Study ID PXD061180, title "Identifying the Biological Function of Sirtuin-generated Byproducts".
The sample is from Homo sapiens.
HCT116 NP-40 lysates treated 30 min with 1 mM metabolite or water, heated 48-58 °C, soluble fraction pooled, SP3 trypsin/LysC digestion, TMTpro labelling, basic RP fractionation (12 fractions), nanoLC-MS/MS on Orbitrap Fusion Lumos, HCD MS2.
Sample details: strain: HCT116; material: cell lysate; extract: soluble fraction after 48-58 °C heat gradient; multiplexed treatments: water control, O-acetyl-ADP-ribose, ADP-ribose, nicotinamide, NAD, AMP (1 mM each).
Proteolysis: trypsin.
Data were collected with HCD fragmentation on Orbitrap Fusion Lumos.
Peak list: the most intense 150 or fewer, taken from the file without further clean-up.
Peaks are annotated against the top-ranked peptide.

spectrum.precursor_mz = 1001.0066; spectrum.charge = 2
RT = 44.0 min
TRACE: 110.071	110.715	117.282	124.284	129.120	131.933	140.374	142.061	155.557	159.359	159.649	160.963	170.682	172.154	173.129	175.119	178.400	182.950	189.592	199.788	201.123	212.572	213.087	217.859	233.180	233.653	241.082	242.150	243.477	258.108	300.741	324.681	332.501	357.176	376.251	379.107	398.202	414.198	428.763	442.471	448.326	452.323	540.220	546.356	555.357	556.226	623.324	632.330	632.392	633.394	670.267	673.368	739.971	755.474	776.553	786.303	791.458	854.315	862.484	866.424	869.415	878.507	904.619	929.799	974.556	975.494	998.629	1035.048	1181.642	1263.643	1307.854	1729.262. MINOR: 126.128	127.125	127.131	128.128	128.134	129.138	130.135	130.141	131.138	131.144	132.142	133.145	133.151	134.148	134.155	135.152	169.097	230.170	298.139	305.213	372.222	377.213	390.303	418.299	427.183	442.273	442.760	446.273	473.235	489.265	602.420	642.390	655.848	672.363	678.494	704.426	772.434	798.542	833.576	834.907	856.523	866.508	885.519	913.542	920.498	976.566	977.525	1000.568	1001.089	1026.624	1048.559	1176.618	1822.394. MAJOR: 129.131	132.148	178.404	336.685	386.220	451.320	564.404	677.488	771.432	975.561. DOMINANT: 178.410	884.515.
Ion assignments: 376.251 [b1 +[+304.2071]-A], 546.356 [b3 +IG], 633.394 [b4 +S], 704.426 [b5 +A], 791.458 [b6 +S], 920.498 [b7 +E], 977.525 [b8 +G], 1048.559 [b9 +A], 1176.618 [b10 +Q], 1263.643 [b11 +S], 305.213 [cleaved tag], 126.128 [reporter ion], 127.125 [reporter ion], 127.131 [reporter ion], 128.128 [reporter ion], 128.134 [reporter ion], 129.131 [reporter ion], 129.138 [reporter ion], 130.135 [reporter ion], 130.141 [reporter ion], 131.138 [reporter ion], 131.144 [reporter ion], 132.142 [reporter ion], 132.148 [reporter ion], 133.145 [reporter ion], 133.151 [reporter ion], 134.148 [reporter ion], 134.155 [reporter ion], 135.152 [reporter ion]
Top hit: [+304.2071]-AIGSASEGAQSSLQEVY, 80%; or none of these, 20%
Precursor neutral mass: 1999.999 Da